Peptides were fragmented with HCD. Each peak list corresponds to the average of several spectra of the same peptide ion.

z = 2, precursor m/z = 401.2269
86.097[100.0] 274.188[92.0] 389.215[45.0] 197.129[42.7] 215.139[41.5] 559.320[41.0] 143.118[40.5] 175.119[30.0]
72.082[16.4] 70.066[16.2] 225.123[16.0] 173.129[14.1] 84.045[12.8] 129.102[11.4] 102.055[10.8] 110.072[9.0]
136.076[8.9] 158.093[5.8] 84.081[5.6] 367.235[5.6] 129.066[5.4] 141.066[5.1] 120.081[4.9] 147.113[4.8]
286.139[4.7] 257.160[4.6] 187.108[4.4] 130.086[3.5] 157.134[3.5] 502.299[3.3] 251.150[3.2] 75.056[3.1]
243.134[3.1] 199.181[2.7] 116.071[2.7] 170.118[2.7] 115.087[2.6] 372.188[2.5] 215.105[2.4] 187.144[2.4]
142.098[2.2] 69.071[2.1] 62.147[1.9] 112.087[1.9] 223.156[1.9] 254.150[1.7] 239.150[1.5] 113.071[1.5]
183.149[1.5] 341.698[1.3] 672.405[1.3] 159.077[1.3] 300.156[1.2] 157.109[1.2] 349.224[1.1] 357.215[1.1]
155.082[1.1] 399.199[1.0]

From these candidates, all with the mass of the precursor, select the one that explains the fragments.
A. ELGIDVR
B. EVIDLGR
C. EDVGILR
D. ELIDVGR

A; ELGIDVR. Tally of matched b and y ions: 8 for A, 2 for B, 2 for C and 4 for D.

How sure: 99%
Annotation: 175.12 (y1) | 274.19 (y2) | 389.22 (y3) | 502.30 (y4) | 559.32 (y5) | 672.41 (y6) | 243.13 (b2) | 300.16 (b3) | 157.11 (y1-H2O) | 158.09 (y1-NH3) | 257.16 (y2-NH3) | 372.19 (y3-NH3) | 225.12 (b2-H2O) | 102.06 (a1) | 215.14 (a2) | 187.11 (internal-DV-CO) | 215.11 (internal-DV) | 286.14 (internal-GID) | 72.08 (imm(V)) | 84.05 (imm(E-H2O)) | 86.10 (imm(L/I)) | 112.09 (imm(R-NH3))